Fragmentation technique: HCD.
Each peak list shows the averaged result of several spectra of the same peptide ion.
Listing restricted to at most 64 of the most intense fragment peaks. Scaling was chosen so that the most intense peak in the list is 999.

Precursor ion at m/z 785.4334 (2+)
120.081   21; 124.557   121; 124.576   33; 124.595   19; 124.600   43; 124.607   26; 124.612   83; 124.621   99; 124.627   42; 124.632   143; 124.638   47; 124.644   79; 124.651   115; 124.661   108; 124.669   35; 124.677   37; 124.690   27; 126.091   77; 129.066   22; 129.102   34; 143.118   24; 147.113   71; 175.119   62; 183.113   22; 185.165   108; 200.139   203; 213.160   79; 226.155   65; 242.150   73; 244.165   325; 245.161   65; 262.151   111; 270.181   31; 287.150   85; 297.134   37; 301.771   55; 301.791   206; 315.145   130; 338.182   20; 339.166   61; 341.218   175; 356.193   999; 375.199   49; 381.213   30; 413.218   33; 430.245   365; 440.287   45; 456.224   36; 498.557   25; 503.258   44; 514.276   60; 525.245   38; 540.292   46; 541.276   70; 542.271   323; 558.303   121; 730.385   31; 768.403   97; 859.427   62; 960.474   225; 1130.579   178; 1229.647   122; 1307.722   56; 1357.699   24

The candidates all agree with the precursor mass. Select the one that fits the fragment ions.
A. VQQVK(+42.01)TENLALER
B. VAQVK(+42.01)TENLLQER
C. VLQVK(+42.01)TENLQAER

Option C: VLQVK(+42.01)TENLQAER. Matches (b and y ions) = 3 for A, 1 for B and 12 for C.

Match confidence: confident
Matched peaks: 126.091: Imm-K(ac)-NH3, 143.118: Imm-K(ac), 175.119: y1, 185.165: a2, 213.160: b2, 341.218: b3, 375.199: y3, 440.287: b4, 503.258: y4, 730.385: y6, 859.427: y7, 960.474: y8, 1130.579: y9, 1229.647: y10, 1357.699: y11